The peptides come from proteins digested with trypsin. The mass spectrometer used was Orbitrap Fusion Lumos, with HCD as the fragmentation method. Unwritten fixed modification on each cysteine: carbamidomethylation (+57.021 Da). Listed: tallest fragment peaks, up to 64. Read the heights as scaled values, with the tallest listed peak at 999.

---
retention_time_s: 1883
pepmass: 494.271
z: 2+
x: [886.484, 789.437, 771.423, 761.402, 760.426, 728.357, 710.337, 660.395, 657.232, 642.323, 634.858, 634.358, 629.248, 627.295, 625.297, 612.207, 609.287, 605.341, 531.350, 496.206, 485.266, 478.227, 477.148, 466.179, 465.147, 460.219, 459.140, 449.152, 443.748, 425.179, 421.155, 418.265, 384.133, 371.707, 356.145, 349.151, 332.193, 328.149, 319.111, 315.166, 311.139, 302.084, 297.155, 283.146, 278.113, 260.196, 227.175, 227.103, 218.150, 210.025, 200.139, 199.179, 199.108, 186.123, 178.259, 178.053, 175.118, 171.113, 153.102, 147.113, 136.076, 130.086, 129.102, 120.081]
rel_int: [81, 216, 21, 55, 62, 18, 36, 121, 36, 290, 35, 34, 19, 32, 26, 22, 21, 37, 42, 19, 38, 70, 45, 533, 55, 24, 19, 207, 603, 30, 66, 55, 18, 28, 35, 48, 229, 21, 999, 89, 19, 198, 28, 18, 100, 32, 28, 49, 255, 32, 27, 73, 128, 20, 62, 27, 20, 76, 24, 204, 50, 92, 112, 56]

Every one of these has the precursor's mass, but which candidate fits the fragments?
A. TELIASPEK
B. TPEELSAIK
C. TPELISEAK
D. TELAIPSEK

Candidate B. Matched b and y ions: 3 for A, 10 for B, 8 for C and 3 for D.

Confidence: 99%
Peak identities: 129.10 is y1-H2O | 130.09 is y1-NH3 | 147.11 is y1 | 171.11 is a2 | 199.11 is b2 | 260.20 is y2 | 328.15 is b3 | 356.15 is internal-PEE | 418.27 is y4 | 443.75 is y8++ | 485.27 is parent-H2O++ | 531.35 is y5 | 627.30 is internal-PEELSA | 660.40 is y6 | 710.34 is b7-H2O | 771.42 is y7-H2O | 789.44 is y7 | 886.48 is y8